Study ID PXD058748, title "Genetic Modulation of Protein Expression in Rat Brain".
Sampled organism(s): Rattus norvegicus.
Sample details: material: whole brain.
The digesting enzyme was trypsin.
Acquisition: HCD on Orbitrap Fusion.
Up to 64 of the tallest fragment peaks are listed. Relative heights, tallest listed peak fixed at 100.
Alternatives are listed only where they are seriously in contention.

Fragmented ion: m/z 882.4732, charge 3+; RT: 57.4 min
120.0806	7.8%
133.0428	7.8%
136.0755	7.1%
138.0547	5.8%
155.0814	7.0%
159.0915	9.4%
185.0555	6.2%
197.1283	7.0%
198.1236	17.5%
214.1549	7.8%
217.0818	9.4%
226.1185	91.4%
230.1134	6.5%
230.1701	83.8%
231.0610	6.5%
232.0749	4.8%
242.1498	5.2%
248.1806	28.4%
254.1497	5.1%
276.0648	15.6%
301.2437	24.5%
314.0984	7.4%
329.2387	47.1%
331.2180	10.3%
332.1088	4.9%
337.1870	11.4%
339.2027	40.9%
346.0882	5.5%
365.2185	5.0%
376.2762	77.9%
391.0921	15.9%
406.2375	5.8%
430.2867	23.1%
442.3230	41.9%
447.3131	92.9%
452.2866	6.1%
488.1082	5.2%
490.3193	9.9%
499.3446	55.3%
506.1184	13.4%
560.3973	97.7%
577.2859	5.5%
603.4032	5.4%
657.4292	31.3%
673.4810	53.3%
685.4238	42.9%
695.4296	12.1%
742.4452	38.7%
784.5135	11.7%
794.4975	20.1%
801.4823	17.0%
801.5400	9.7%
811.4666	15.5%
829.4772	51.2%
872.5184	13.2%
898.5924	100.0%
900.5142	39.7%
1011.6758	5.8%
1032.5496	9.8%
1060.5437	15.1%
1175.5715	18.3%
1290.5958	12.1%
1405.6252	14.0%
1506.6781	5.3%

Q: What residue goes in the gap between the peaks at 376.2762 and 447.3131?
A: The distance between the peaks is 71.0369, which fits the residue mass of alanine (A), 71.0371.

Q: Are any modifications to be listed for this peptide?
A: The answer is yes: a TMT 6/10/11-plex tag on the N-terminus, carbamidomethylation on C8 and a TMT 6/10/11-plex tag on K20.

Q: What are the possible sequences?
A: {"[TMT6plex]-VLGWGSAC[Carbamidomethyl]DDDTQLPQILAK[TMT6plex]": "99%"}

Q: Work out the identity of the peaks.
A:
133.0428 imm(C(cam))
159.0915 imm(W)
198.1236 int PQ-CO
214.1549 int QL-CO
217.0818 int DT
226.1185 int PQ
230.1134 int TQ
230.1701 whole tag
231.0610 int DD
232.0749 int AC[Carbamidomethyl]
242.1498 int QL
276.0648 int C[Carbamidomethyl]D
301.2437 a1
314.0984 int DDT-H2O
329.2387 b1
332.1088 int DDT
339.2027 int QLP
346.0882 int DDD
376.2762 y1
391.0921 int C[Carbamidomethyl]DD
430.2867 y2-NH3
442.3230 b2
447.3131 y2
452.2866 int LPQI
499.3446 b3
506.1184 int C[Carbamidomethyl]DDD
560.3973 y3
657.4292 a4
673.4810 y4
685.4238 b4
742.4452 b5
784.5135 y5-NH3
801.4823 a6
801.5400 y5
811.4666 b6-H2O
829.4772 b6
872.5184 a7
898.5924 y6
900.5142 b7
1011.6758 y7
1032.5496 a8
1060.5437 b8
1175.5715 b9
1290.5958 b10
1405.6252 b11
1506.6781 b12